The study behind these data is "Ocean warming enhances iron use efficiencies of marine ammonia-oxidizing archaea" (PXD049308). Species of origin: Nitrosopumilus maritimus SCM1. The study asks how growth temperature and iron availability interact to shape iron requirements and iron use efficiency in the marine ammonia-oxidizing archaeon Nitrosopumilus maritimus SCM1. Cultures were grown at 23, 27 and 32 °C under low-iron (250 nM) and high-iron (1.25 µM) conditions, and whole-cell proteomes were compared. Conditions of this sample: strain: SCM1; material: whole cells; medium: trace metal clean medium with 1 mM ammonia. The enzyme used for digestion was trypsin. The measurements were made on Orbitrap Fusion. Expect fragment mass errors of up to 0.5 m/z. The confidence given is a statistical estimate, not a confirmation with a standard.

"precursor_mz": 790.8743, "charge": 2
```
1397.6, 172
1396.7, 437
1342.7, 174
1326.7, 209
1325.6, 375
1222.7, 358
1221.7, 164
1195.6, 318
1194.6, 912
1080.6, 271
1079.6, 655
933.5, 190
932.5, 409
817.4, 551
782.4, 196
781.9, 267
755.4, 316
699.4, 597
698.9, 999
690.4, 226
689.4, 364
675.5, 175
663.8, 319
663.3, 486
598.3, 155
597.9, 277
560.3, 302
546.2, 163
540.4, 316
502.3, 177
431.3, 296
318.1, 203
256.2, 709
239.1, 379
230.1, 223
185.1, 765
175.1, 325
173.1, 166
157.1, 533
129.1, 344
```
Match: ALAMDFDKEEQQR
How sure: 99%
Other possibilities: -
Formula: C66H105N19O24S; Error: +2.5 ppm; Share of listed intensity explained: 73%; Bond coverage: 11 of 12; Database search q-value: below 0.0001; Organism: Nitrosopumilus maritimus; Measured neutral mass: 1579.734 Da; Order not fixed by the main ion series: none
Marked peaks: y11++ = 698.9; y9 = 1194.6; b2 = 185.1; b3 = 256.2; y8 = 1079.6; y6 = 817.4; a2 or y1-H2O = 157.1; y10++ = 663.3; y11 = 1396.7; y7 = 932.5; y10 = 1325.6; y5 = 689.4; y1 = 175.1; y9 13C = 1195.6; y8++ = 540.4; y12++ = 755.4; y4 = 560.3; y3 = 431.3; y9++ = 597.9; y8 13C = 1080.6; precursor-H2O++ = 781.9; y10 13C = 1326.7; y7 13C = 933.5; b5 = 502.3; y11 13C = 1397.6